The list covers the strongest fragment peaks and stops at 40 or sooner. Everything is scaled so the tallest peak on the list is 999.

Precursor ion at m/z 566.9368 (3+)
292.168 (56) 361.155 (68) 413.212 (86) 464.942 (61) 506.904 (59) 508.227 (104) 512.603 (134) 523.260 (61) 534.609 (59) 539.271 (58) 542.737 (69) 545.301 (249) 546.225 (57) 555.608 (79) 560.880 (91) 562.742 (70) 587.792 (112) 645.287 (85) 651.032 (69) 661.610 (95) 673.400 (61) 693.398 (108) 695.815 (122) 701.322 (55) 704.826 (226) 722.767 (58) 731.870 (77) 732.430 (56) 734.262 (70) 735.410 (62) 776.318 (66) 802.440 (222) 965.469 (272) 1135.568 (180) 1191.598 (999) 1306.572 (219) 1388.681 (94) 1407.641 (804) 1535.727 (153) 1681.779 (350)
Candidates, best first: {"YKTDPEM(diox)EKELQR": "probable"}
Mods: dioxidation on M7 | Formula: C71H115N19O27S | Error: -2.6 ppm | Cleavages seen: 7 of 12 | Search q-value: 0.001 | Organism: Homo sapiens | Residues the ladder does not order: D4-E6, E10-R13
Labelled peaks:
* 292.168 = b2
* 545.301 = y4
* 645.287 = y10-NH3++
* 673.400 = y5
* 695.815 = y11-NH3++
* 802.440 = y6
* 965.469 = y7
* 1306.572 = y10
* 1407.641 = y11
* 1535.727 = y12

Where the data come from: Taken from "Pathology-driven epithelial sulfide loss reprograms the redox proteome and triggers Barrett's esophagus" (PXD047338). Sample species: Homo sapiens. Proteins were proteolysed with trypsin. Mass spectrometer: timsTOF Pro 2.